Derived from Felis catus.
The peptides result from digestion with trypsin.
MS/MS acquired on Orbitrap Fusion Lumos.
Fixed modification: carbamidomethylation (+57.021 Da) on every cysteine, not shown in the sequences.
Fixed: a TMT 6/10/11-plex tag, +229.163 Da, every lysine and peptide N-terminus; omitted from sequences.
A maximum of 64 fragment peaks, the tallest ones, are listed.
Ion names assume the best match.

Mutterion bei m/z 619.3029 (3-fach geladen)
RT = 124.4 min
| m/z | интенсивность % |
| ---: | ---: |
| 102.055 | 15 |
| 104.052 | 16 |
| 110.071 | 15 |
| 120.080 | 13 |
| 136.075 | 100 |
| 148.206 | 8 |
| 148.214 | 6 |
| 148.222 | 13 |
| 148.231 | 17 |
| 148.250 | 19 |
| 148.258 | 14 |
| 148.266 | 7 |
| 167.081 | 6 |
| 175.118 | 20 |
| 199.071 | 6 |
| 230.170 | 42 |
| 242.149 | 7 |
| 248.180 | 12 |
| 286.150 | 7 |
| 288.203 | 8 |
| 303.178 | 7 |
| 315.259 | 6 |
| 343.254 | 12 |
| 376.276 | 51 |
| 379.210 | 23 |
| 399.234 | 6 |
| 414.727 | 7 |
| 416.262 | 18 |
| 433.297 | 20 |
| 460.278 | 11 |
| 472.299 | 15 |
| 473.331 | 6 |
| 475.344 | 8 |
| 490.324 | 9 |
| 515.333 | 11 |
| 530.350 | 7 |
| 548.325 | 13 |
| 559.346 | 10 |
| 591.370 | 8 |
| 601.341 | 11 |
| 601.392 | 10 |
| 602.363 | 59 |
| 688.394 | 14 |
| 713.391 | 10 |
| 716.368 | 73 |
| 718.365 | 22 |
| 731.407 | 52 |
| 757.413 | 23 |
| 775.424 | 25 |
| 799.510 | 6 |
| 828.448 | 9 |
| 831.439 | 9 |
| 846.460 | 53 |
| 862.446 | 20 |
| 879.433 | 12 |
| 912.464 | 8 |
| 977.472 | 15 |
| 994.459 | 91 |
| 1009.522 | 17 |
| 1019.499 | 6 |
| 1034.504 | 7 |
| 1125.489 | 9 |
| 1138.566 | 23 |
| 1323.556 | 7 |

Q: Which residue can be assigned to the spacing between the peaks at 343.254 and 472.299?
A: The peaks are 129.045 apart, matching glutamate (E) with residue mass 129.043.

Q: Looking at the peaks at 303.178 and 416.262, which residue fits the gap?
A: The gap equals 113.084 and corresponds to leucine or isoleucine (L/I), which has a residue mass of 113.084.

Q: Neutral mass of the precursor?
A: That works out to 1854.887 Da: (m/z − 1.00728) × 3.

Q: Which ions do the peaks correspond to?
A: y1 (175.118), y2 (303.178), y3 (416.262), y4 (515.333), y5 (602.363), y6 (731.407), y7 (862.446), y8 (977.472), b1 (343.254), b2 (472.299), b3 (601.341), b4 (716.368), b5 (879.433), b6 (994.459), b7 (1125.489), y2-NH3 (286.150), y3-NH3 (399.234), y6-H2O (713.391), b9-H2O (1323.556), a1 (315.259), LQ internal (242.149), imm. E (102.055), imm. M (104.052), imm. Y (136.075), cleaved tag (230.170)

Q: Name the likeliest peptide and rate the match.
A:
1. LEEDYDMESVLQR [confident]

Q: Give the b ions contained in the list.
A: b1, b2, b3, b4, b5, b6 and b7.

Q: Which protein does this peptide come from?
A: Serpin domain-containing protein (SERPINB9, A0ABI7XTT4), residues 346 to 358.